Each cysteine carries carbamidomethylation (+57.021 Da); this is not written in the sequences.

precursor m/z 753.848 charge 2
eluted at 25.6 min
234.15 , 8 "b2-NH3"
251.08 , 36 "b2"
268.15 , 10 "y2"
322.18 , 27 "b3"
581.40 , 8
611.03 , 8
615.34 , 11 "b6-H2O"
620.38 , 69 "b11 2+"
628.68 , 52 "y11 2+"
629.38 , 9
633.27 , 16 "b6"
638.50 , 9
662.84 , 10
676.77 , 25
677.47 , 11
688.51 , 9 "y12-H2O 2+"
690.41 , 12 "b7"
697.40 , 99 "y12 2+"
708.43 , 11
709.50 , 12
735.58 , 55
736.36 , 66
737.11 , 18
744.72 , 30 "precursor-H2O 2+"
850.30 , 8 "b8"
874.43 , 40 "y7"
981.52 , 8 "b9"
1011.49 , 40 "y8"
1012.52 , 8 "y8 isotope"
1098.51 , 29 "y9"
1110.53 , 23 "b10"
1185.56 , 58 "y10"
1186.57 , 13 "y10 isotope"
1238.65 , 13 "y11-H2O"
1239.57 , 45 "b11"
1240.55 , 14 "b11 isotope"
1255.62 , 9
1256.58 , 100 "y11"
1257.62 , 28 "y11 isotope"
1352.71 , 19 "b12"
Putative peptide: IHASSHGCMEELK[+8.0142]
Probability: 0.99
Formula: C55[13C]6H99N17[15N]2O21S2 | Calculated mass: 1505.6846 Da | Explained intensity: 77% | Bonds covered: 12 of 12 | Protein match: Ribonuclease J 2 (rnj2, Q99UJ7) | Protein positions: 365-377 | Species: Staphylococcus aureus | Precursor neutral mass: 1505.681 Da | Residues the ladder does not order: none

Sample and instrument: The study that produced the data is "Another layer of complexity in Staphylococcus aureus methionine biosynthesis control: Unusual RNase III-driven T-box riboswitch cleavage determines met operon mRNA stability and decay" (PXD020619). Derived from Staphylococcus aureus subsp. aureus str. Newman. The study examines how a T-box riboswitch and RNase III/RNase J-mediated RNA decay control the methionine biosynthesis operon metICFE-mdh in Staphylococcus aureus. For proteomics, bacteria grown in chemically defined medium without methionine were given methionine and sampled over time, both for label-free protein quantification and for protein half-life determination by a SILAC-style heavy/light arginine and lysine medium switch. The peptides result from digestion with trypsin. Fragmented using CID. Low-resolution MS/MS; allow 0.5 m/z on fragment masses.